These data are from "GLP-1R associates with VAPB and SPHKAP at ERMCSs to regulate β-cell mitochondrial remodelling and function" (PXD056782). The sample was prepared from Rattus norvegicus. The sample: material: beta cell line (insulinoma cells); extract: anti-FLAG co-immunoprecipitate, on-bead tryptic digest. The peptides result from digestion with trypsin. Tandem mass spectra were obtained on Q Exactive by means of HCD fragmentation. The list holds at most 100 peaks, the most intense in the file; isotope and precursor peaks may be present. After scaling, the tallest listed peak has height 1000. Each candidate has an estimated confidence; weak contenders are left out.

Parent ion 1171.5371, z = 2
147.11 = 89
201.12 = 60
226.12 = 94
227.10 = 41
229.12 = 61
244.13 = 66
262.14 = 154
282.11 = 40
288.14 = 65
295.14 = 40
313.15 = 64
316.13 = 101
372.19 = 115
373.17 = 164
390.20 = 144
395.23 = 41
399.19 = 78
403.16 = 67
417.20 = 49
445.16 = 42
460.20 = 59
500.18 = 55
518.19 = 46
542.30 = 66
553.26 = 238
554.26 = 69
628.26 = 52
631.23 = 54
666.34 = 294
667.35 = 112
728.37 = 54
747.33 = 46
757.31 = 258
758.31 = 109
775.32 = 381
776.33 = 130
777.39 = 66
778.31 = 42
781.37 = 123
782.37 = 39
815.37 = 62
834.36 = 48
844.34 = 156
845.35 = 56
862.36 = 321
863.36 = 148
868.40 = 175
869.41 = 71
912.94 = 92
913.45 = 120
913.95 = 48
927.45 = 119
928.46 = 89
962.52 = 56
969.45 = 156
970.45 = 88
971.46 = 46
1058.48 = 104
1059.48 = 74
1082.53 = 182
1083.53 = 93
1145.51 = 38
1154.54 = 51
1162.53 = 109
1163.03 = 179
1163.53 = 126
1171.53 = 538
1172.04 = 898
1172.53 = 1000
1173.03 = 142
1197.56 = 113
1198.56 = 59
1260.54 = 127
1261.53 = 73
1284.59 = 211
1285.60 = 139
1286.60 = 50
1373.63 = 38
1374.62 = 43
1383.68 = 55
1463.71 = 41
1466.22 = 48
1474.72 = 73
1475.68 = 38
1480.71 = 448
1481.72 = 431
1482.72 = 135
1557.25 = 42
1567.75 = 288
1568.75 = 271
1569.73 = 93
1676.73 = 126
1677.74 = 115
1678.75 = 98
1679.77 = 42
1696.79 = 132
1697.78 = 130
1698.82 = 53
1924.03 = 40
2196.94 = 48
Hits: {"(pyro)-QGFSDKESPVSDLTSDLYQDK": "99%"}
Calculated mass: 2341.0598 Da; Protein's organism: Rattus norvegicus; Precursor neutral mass: 2341.060 Da; Order not shown by the fragments: Q1-F3
Assigned peaks:
147.11	y1
201.12	int DL-CO
229.12	int DL
244.13	y2-H2O
262.14	y2
288.14	a3
316.13	b3
372.19	y3-H2O
373.17	y3-NH3
390.20	y3
399.19	int PVSD
403.16	b4
417.20	int SDLT
460.20	int SDKE
500.18	b5-H2O
518.19	b5
553.26	y4
554.26	y4 M+1
628.26	b6-H2O
666.34	y5
667.35	y5 M+1
747.33	a7
757.31	b7-H2O
758.31	b7-H2O M+1
775.32	b7
776.33	b7 M+1
781.37	y6
782.37	y6 M+1
834.36	a8
844.34	b8-H2O
845.35	b8-H2O M+1
862.36	b8
863.36	b8 M+1
868.40	y7
869.41	y7 M+1
912.94	y16++
913.45	y16++ M+1
913.95	y16++ M+2
969.45	y8
970.45	y8 M+1
971.46	y8 M+2
1058.48	b10
1059.48	b10 M+1
1082.53	y9
1083.53	y9 M+1
1145.51	b11
1162.53	p-H2O++
1163.03	p-NH3++
1163.53	p-NH3++ M+1
1171.53	p++
1172.04	p++ M+1
1172.53	p++ M+2
1173.03	p++ M+3
1197.56	y10
1198.56	y10 M+1
1260.54	b12
1284.59	y11
1285.60	y11 M+1
1286.60	y11 M+2
1373.63	b13
1374.62	b13 M+1
1383.68	y12
1463.71	y13-NH3
1480.71	y13
1481.72	y13 M+1
1482.72	y13 M+2
1567.75	y14
1568.75	y14 M+1
1676.73	b16
1677.74	b16 M+1
1678.75	b16 M+2
1679.77	b16 M+3
1696.79	y15
1697.78	y15 M+1